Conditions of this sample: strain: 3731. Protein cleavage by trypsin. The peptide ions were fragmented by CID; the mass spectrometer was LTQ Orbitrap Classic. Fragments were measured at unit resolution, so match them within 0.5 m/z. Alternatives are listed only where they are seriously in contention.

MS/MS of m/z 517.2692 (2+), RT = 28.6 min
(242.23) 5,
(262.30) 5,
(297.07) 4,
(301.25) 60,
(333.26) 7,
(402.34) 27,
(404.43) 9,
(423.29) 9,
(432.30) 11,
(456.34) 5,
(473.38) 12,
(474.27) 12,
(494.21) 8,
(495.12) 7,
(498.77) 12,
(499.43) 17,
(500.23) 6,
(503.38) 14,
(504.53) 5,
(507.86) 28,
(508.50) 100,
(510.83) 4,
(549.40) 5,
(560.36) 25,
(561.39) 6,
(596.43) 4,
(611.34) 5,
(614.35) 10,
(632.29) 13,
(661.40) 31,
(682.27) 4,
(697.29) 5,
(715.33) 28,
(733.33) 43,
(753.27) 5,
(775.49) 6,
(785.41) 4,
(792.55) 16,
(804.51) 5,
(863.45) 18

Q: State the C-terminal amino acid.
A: Lysine, K.

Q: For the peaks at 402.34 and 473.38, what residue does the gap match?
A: Gap 71.04: alanine (A), residue mass 71.04.

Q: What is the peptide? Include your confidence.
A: GLAMTSATPGK [0.99]

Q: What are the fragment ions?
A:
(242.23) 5 b3,
(262.30) 5 ?,
(297.07) 4 ?,
(301.25) 60 y3,
(333.26) 7 ?,
(402.34) 27 y4,
(404.43) 9 ?,
(423.29) 9 y9-H2O++,
(432.30) 11 y9++,
(456.34) 5 ?,
(473.38) 12 y5,
(474.27) 12 ?,
(494.21) 8 ?,
(495.12) 7 ?,
(498.77) 12 ?,
(499.43) 17 ?,
(500.23) 6 ?,
(503.38) 14 ?,
(504.53) 5 ?,
(507.86) 28 ?,
(508.50) 100 precursor-H2O++,
(510.83) 4 ?,
(549.40) 5 ?,
(560.36) 25 y6,
(561.39) 6 ?,
(596.43) 4 ?,
(611.34) 5 ?,
(614.35) 10 b7-H2O,
(632.29) 13 b7,
(661.40) 31 y7,
(682.27) 4 ?,
(697.29) 5 ?,
(715.33) 28 b8-H2O,
(733.33) 43 b8,
(753.27) 5 ?,
(775.49) 6 y8-NH3,
(785.41) 4 ?,
(792.55) 16 y8,
(804.51) 5 ?,
(863.45) 18 y9

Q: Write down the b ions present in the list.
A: b3, b7 and b8.